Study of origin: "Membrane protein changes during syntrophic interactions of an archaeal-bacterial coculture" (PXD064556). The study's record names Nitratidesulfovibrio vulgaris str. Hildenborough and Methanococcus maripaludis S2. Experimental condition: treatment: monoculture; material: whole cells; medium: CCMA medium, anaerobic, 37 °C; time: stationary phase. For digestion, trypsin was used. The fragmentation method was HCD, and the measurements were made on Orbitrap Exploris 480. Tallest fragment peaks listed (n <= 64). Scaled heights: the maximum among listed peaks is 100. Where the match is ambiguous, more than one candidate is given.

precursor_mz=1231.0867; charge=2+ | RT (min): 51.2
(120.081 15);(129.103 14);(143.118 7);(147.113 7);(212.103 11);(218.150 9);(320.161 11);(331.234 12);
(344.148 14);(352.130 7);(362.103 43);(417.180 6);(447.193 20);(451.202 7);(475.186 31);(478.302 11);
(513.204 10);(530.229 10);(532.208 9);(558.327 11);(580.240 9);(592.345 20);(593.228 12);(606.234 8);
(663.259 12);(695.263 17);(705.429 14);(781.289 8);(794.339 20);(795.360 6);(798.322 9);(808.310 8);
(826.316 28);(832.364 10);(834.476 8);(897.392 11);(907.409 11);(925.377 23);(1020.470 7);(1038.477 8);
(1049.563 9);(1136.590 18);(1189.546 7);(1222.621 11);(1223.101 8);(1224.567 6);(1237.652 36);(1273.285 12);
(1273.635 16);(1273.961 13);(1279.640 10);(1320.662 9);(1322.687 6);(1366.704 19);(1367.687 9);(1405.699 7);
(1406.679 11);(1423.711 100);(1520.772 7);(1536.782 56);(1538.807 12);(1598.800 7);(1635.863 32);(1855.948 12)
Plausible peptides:
1. MDDLMGYVIGETSNTELNFLAK (prob. 0.99)
Precursor error: +1.5 ppm
Matched intensity: 70%
Backbone bonds with an ion: 18 of 21
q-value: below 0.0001
Source protein: Uncharacterized protein (MMP1264, Q6LXT3)
Measured neutral mass: 2460.159 Da
Order not shown by the fragments: M1-D3, N14-T15
Identified fragments:
(120.081 15) <immonium F>;(129.103 14) <y_1-H2O>;(143.118 7) <?>;(147.113 7) <y_1>;(212.103 11) <?>;(218.150 9) <y_2>;(320.161 11) <int(GYV)>;(331.234 12) <y_3>;
(344.148 14) <int(DDL)>;(352.130 7) <int(MGY)>;(362.103 43) <b_3>;(417.180 6) <int(DLMG)>;(447.193 20) <a_4>;(451.202 7) <int(MGYV)>;(475.186 31) <b_4>;(478.302 11) <y_4>;
(513.204 10) <?>;(530.229 10) <?>;(532.208 9) <?>;(558.327 11) <?>;(580.240 9) <?>;(592.345 20) <y_5>;(593.228 12) <?>;(606.234 8) <b_5>;
(663.259 12) <b_6>;(695.263 17) <?>;(705.429 14) <y_6>;(781.289 8) <?>;(794.339 20) <?>;(795.360 6) <?>;(798.322 9) <a_7>;(808.310 8) <b_7-H2O>;
(826.316 28) <b_7>;(832.364 10) <?>;(834.476 8) <y_7>;(897.392 11) <a_8>;(907.409 11) <?>;(925.377 23) <b_8>;(1020.470 7) <b_9-H2O>;(1038.477 8) <b_9>;
(1049.563 9) <y_9>;(1136.590 18) <y_10>;(1189.546 7) <?>;(1222.621 11) <?>;(1223.101 8) <?>;(1224.567 6) <?>;(1237.652 36) <y_11>;(1273.285 12) <?>;
(1273.635 16) <?>;(1273.961 13) <?>;(1279.640 10) <?>;(1320.662 9) <?>;(1322.687 6) <?>;(1366.704 19) <y_12>;(1367.687 9) <?>;(1405.699 7) <y_13-H2O>;
(1406.679 11) <y_13-NH3>;(1423.711 100) <y_13>;(1520.772 7) <?>;(1536.782 56) <y_14>;(1538.807 12) <?>;(1598.800 7) <?>;(1635.863 32) <y_15>;(1855.948 12) <y_17>